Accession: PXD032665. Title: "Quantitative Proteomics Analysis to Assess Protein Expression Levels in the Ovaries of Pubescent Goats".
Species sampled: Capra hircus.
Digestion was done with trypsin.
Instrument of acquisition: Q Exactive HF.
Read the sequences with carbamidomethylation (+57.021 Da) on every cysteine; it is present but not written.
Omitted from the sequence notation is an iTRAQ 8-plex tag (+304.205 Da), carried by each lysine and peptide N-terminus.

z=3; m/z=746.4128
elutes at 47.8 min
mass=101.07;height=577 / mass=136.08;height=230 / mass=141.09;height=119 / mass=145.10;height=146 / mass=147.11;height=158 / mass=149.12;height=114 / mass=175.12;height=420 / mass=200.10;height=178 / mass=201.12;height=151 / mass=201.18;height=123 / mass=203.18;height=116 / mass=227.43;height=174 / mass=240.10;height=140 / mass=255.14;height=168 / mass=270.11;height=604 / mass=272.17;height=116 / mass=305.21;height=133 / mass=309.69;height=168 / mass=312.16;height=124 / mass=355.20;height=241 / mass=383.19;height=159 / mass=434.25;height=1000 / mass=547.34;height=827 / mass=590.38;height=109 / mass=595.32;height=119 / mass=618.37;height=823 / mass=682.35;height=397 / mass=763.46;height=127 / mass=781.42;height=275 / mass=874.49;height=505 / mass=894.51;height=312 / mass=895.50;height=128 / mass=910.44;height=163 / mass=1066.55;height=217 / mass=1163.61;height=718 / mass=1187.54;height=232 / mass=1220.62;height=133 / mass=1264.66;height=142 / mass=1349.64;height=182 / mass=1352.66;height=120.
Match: ELAQQVTPGDIVSTYGVR, probability 0.90
Mods: only the fixed ones; Calculated monoisotopic mass: 2236.2006 Da; Precursor mass error: +7.1 ppm; Share of listed intensity explained: 74%; Bond coverage: 12 of 17; Neutral mass: 2236.217 Da
Peak identities: 175.12 y1+ +R, 595.32 y5+, 682.35 y6+ +S, 781.42 y7+ +V, 894.51 y8+ +I, 1066.55 y10+ +GD, 1163.61 y11+ +P, 1264.66 y12+ +T, 434.25 b1+ +E, 547.34 b2+ +L, 618.37 b3+ +A, 874.49 b5+ +QQ, 590.38 a3+, 200.10 int AQ, 201.12 int VT, 270.11 int PGD, 355.20 int VTPG, 383.19 int PGDI, 101.07 immonium Q, 136.08 immonium Y